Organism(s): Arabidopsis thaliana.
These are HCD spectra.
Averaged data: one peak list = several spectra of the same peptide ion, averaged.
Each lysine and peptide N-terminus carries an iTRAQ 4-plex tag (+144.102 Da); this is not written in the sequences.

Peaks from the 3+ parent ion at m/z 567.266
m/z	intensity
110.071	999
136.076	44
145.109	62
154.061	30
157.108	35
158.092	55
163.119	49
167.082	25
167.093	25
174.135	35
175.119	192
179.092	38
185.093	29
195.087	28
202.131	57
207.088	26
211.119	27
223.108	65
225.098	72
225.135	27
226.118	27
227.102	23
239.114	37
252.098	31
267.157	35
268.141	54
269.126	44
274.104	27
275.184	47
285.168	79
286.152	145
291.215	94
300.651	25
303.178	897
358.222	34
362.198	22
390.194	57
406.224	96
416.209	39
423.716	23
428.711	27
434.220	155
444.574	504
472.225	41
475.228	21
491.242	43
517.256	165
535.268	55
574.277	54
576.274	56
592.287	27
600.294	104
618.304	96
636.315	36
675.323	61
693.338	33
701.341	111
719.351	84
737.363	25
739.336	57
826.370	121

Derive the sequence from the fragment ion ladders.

The precursor m/z of 567.266 at charge 3+ translates to a neutral mass of 1698.776 Da.

From the C-terminus, the y series, with water plus one proton (19.018) as its origin:
y1 175.119: +156.101 = R
y ion 475.228: +300.109 = a gap, perhaps H + Y, or N + W
y ion 576.274: +101.046 = T
y ion 739.336: +163.062 = Y
y ion 826.370: +87.034 = S
From the final y ion to the full peptide (MH+): 873.41 = a gap, left open

b ions in order from the N-terminus, measured from a proton (1.007):
b1 202.131: +201.124 = G with the terminal +144.10
b2 303.178: +101.047 = T
b3 434.220: +131.042 = M
b4 535.268: +101.048 = T
b5 636.315: +101.047 = T
b6 737.363: +101.048 = T

b 737.363 plus y 826.370 differs from the neutral mass plus two protons by 137.06 = H

Reading, N- to C-terminus: GTMTTTHSYT<gap 300.109>R (unresolved stretches are given as masses).

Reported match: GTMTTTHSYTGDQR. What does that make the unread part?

Gap 300.109 -> GDQ (300.107)
Calculated mass 1698.775 Da; observed 1698.776 Da.

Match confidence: firm
Explained peaks:
- immonium H, 110.071
- immonium Y, 136.076
- whole tag, 145.109
- y1-H2O, 157.108
- y1-NH3, 158.092
- a1, 174.135
- y1, 175.119
- b1, 202.131
- internal HS-H2O, 207.088
- internal TH-CO, 211.119
- internal HS, 225.098
- internal TH, 239.114
- internal TGD, 274.104
- a2, 275.184
- b2-H2O, 285.168
- y2-NH3, 286.152
- b2, 303.178
- a3, 406.224
- b3-H2O, 416.209
- b7-H2O²⁺, 428.711
- b3, 434.220
- b8-H2O²⁺, 472.225
- y4, 475.228
- b4-H2O, 517.256
- b4, 535.268
- y5, 576.274
- b5-H2O, 618.304
- b5, 636.315
- b6-H2O, 719.351
- b6, 737.363
- y6, 739.336
- y7, 826.370